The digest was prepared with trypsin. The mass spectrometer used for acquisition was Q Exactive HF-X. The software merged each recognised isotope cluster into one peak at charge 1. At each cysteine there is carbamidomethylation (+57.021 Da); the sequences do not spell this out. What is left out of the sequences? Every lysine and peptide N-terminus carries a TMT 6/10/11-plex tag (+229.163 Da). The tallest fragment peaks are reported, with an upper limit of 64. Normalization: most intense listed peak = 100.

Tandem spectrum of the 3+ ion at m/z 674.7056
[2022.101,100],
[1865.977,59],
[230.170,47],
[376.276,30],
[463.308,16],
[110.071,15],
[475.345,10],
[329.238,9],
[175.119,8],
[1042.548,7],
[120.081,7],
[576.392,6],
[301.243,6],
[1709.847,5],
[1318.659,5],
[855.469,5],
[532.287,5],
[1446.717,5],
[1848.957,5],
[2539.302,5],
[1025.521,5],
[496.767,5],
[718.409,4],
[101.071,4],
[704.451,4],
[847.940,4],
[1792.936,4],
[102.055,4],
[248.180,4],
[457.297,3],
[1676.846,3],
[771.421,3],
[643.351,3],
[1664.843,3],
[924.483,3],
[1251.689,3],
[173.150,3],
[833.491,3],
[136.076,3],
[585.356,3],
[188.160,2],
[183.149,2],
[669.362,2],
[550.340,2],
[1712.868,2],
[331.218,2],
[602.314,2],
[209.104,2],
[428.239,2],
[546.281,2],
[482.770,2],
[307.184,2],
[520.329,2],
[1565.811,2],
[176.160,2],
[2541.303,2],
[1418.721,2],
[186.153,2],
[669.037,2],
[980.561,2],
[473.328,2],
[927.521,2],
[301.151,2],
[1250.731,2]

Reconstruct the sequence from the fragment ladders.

A precursor at m/z 674.7056 with charge 3+ means a neutral mass of 2021.095 Da.

y ions, from the C-terminus, starting at water plus a proton (19.018):
y1 376.276: +357.258 = K(+229.16)
y2 463.308: +87.032 = S
y3 576.392: +113.084 = L/I
y4 704.451: +128.059 = Q
y5 833.491: +129.040 = E
y6 980.561: +147.070 = F
y8 1251.689: +271.128 = a gap (could be D + R, in either order)
y? 1565.811: +314.122 = a gap (could be Q + W, in either order)
Final y -> MH+: 456.29 = a gap (could be A + R, or L/I + N, or Q + V, after taking off the terminal +229.16, in either order)

b ladder (N-terminus first), start = proton (1.007):
b1 329.238: +328.231 = V with the terminal +229.16
b2 457.297: +128.059 = Q
b3 585.356: +128.059 = Q
b? 771.421: +186.065 = a gap (could be W, or A + D, or E + G, in either order)
b? 927.521: +156.100 = R
b? 1042.548: +115.027 = D
b? 1318.659: +276.111 = a gap (could be E + F, in either order)
b? 1446.717: +128.058 = Q
From: last b ion; to: whole peptide (MH+ - H2O); difference: 557.37 = a gap, left open

Reading, N- to C-terminus: VQQ[186.065 Da]RDFEQLSK (unresolved stretches are given as masses). Any L could be I.

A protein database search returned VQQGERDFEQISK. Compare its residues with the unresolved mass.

186.065 Da is GE, whose residues add up to 186.064.
Its calculated mass is 2021.095 Da, and the precursor gives 2021.095.

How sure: 99%
What each peak is: precursor 2022.101, intact tag 230.170, y1 376.276, y2 463.308, b1 329.238, b7 1042.548, imm(F) 120.081, y3 576.392, a1 301.243, b9 1318.659, b10 1446.717, b7-17 1025.521, imm(Q) 101.071, y4 704.451, imm(E) 102.055, b2 457.297, y12-17 1676.846, b5 771.421, y8 1251.689, y5 833.491, b3 585.356, y11 1565.811, a10 1418.721, y6 980.561, b6 927.521